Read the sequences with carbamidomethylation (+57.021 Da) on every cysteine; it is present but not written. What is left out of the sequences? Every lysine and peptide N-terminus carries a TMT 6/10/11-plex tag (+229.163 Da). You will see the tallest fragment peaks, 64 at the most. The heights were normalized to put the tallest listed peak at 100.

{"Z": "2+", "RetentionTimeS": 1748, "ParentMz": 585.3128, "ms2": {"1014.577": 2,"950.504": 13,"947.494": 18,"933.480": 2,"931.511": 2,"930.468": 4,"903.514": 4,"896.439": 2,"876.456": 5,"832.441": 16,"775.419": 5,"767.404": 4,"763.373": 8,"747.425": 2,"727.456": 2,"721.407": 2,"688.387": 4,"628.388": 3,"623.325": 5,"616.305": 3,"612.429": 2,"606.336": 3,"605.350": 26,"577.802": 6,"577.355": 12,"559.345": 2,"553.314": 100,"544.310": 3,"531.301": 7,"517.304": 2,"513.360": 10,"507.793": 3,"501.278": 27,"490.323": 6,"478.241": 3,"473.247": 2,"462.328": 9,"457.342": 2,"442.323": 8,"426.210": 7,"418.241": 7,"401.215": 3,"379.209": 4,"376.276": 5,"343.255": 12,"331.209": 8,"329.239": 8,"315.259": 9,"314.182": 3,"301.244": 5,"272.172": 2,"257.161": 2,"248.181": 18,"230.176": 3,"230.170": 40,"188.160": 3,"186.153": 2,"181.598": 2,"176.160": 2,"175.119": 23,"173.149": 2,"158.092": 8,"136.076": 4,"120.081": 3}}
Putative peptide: LFDM[+15.9949]SGVR
Estimated confidence: 0.99
Chemical formula: C48[13C]4H85N12[15N]O15S | Calculated mass: 1168.6113 Da | Mass error: -0.2 ppm | Explained intensity: 64% | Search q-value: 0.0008
Fragment ions:
175.119 → y1
331.209 → y3
418.241 → y4
343.255 → b1
490.323 → b2
605.350 → b3
896.439 → b6
158.092 → y1-17
257.161 → y2-17
314.182 → y3-17
401.215 → y4-17
501.278 → y5-64
616.305 → y6-64
763.373 → y7-64
688.387 → b4-64
775.419 → b5-64
832.441 → b6-64
931.511 → b7-64
315.259 → a1
462.328 → a2
577.355 → a3
553.314 → p-64^2+
120.081 → imm F
230.170 → tag ion

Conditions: Sampled organism(s): Rattus norvegicus. The sample: material: whole brain. For digestion, trypsin was used. The instrument in this experiment was Orbitrap Fusion; ions were fragmented by HCD.